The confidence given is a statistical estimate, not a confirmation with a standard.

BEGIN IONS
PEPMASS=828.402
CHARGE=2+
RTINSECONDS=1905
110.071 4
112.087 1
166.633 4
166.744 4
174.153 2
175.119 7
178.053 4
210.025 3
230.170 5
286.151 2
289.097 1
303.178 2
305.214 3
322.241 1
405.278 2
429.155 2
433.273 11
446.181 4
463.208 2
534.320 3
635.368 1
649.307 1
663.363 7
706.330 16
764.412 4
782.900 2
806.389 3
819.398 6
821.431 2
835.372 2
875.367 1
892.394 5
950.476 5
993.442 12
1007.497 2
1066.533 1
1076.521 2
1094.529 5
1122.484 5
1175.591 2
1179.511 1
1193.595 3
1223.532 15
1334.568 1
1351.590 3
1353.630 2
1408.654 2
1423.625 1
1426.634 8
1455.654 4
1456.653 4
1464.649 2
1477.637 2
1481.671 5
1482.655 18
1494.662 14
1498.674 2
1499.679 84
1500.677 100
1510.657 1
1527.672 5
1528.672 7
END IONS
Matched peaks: y1 +R at 175.119, y2 +Q at 303.178, y3 +C[+57.0215] at 463.208, y5 +SV at 649.307, y6 +G at 706.330, y7 +E at 835.372, y8 +G at 892.394, y9 +T at 993.442, y10 +E at 1122.484, y11 +T at 1223.532, b1 +[+304.2071]-Q at 433.273, b2 +T at 534.320, b3 +E at 663.363, b4 +T at 764.412, b5 +G at 821.431, b6 +E at 950.476, b7 +G at 1007.497, b8 +S at 1094.529, b9 +V at 1193.595, b10 +C[+57.0215] at 1353.630, y2-NH3 at 286.151, y3-NH3 at 446.181, y8-NH3 at 875.367, b8-H2O at 1076.521, b9-H2O at 1175.591, b11-NH3 at 1464.649, a1 at 405.278, a3 at 635.368, a8 at 1066.533, precursor-H2O++ at 819.398, immonium R-NH3 at 112.087, intact tag at 305.214
Call: [+304.2071]-QTETGEGSVC[+57.0215]QR [near certain]
Chemical formula: C59[13C]7H111N19[15N]2O26S
Calculated monoisotopic mass: 1654.7905 Da
Share of listed intensity explained: 32%
Bonds covered: 11 of 11
Species: Mus musculus
Observed mass: 1654.789 Da

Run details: The study covers Acyrthosiphon pisum and Mus musculus. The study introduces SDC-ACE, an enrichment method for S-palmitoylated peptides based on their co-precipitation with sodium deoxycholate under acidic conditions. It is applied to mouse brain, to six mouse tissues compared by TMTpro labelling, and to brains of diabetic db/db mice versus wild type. Conditions of this sample: material: tissue membrane protein fraction (pooled TMT mix of six tissues); tmt channels: kidney, heart, brain, liver, brown adipose tissue, white adipose tissue (2 replicates each), tissue mixture; extract: SDC-ACE enriched de-palmitoylated peptides; method: TMTpro labelling, high pH RP fractionation, Orbitrap Exploris 480, HCD; fraction: high pH fraction 04. The proteins had been digested by trypsin. Dissociation method: HCD.